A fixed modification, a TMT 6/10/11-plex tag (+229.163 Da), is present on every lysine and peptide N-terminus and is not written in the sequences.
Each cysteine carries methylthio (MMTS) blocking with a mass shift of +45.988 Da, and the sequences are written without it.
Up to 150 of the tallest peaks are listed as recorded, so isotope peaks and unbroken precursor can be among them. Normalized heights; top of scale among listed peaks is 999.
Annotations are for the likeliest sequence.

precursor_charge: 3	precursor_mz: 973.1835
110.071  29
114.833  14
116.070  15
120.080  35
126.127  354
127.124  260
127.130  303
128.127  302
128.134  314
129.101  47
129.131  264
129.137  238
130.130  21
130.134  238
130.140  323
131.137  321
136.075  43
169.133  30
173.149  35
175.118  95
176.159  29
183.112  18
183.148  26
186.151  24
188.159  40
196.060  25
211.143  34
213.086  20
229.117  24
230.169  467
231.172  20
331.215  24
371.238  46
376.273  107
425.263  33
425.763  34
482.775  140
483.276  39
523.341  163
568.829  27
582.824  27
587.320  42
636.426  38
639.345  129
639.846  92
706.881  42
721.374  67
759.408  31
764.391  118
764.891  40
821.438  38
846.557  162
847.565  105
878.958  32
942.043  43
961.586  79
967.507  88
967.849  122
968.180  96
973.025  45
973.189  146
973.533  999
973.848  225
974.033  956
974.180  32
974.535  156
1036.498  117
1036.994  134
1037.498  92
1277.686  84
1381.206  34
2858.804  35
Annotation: 376.273 y1; 523.341 y2; 636.426 y3; 846.557 y5; 961.586 y6; 425.263 b3++; 482.775 b4++; 1277.686 b7; 639.345 b7++; 764.391 b9++; 1036.498 b14++; 967.507 precursor-NH3+++; 973.189 precursor+++; 183.148 internal-PL-CO; 211.143 internal-PL; 213.086 internal-DP; 120.080 F immonium; 136.075 Y immonium; 230.169 whole tag; 126.127 reporter; 127.124 reporter; 127.130 reporter; 128.127 reporter; 128.134 reporter; 129.131 reporter; 129.137 reporter; 130.130 reporter; 130.134 reporter; 130.140 reporter; 131.137 reporter; 231.172 whole tag isotope; 425.763 b3++ isotope; 483.276 b4++ isotope; 639.846 b7++ isotope; 764.891 b9++ isotope; 847.565 y5 isotope; 967.849 precursor-NH3+++ isotope; 968.180 precursor-NH3+++ 2nd isotope; 1036.994 b14++ isotope; 1037.498 b14++ 2nd isotope
Peptide call: FKDDQANYSLNSDDPLIFK
P(correct): 0.98
Mods: only the fixed ones
Formula: C124[13C]12H208N27[15N]3O40
Precursor error: -6.5 ppm
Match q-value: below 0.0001
Protein match: Adenosine deaminase (Ada, Q920P6)
Protein positions: 283-301
Stretches of unproven order: F1-D3, Q5-N7, Y8-S9, L10-D13, P15-L16

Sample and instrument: The study's record names Mus musculus and Rattus norvegicus. Enzymatic digestion was performed using trypsin. The instrument in this experiment was Q Exactive HF.